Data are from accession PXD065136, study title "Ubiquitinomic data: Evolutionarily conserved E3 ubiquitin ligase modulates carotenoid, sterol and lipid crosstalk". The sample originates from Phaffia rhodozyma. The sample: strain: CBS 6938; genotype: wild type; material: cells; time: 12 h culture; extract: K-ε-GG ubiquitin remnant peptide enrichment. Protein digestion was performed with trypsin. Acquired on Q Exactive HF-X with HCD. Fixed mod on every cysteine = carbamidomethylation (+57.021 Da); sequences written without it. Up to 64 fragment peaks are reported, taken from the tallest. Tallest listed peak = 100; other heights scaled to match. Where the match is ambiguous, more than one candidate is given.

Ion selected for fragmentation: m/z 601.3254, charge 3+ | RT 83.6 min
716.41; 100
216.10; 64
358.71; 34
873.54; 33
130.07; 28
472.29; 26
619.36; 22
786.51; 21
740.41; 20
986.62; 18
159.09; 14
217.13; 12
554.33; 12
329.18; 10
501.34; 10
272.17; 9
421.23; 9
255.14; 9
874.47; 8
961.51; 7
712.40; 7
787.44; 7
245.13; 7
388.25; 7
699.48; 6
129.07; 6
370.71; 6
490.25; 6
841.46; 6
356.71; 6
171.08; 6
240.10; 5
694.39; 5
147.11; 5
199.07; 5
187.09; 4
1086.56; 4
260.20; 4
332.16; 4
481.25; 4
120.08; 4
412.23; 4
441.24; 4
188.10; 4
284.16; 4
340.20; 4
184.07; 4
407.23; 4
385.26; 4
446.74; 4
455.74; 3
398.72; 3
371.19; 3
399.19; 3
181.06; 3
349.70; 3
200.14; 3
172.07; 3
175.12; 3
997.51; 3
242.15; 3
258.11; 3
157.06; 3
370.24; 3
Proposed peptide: PK(gg)TLWTSSAPFSIPR
Confidence in the match: 0.99
Alternative assignments: none
Modifications: a diglycine remnant of ubiquitin on K2; Calculated monoisotopic mass: 1800.9523 Da; Error: +1.2 ppm; Explained intensity: 53%; Protein match: SPRY domain-containing proteins (A0A0F7SHI3); Measured neutral mass: 1800.954 Da
Ion assignments: 175.12 y1, 272.17 y2, 385.26 y3, 472.29 y4, 619.36 y5, 716.41 y6, 358.71 y6^2, 787.44 y7, 874.47 y8, 961.51 y9, 340.20 b2, 441.24 b3, 554.33 b4, 740.41 b5, 370.71 b5^2, 841.46 b6, 421.23 b6^2, 1086.56 b9, 255.14 y2-NH3, 349.70 y6-H2O^2, 412.23 b6-H2O^2, 455.74 b7-H2O^2, 997.51 b8-H2O, 217.13 int PF-CO, 245.13 int PF, 332.16 int PFS, 120.08 imm F, 159.09 imm W